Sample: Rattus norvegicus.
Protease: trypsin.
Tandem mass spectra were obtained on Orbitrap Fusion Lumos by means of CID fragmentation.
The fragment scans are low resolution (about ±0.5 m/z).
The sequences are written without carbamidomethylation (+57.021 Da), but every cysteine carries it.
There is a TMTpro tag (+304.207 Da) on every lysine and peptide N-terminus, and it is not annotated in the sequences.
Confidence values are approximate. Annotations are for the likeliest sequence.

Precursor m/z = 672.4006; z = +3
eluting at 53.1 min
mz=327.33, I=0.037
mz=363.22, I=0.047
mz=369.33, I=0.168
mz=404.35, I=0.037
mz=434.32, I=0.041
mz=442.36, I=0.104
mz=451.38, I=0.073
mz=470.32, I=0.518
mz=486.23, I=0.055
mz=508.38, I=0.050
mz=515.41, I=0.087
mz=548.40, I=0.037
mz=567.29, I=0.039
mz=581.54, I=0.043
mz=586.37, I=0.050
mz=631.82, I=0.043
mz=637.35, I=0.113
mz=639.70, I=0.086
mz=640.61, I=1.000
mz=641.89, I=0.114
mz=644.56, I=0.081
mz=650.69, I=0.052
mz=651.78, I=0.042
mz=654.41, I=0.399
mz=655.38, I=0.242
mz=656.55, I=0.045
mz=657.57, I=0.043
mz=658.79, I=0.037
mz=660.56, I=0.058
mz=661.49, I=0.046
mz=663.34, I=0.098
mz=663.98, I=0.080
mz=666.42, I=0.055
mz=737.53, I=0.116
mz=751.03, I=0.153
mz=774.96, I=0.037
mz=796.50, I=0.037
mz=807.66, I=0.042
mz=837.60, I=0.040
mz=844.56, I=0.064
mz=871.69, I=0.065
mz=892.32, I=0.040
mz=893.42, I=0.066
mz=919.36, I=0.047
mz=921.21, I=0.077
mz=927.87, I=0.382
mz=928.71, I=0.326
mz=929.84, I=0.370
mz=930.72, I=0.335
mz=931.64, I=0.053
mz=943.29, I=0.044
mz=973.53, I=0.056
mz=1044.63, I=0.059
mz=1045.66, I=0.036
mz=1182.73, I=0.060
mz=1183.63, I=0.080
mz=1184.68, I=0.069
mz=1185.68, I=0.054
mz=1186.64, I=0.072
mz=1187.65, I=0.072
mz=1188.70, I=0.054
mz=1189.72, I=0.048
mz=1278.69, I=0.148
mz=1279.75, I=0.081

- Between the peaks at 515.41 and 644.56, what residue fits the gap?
  That is a gap of 129.15, so it matches glutamate (E) (residue mass 129.04).

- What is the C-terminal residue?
  Residue: arginine (R).

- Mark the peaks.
  y4 at 515.41, y5 +E at 644.56, y7 +SL at 844.56, y8 +E at 973.53, y9 +A at 1044.63, y11 +PH at 1278.69, y11(2+) at 639.70, b1 +K at 737.53, b1(2+) at 369.33, b8(2+) at 751.03, b9(2+) +L at 807.66, b10(2+) +Q at 871.69, b11(2+) +V at 921.21, y9 M+1 at 1045.66, y11 M+1 at 1279.75

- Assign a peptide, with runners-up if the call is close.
  KPHAESLELQVR, 0.99

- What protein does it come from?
  Extended synaptotagmin-1 (Esyt1, Q9Z1X1), residues 844 to 855.

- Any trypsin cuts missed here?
  Zero missed sites.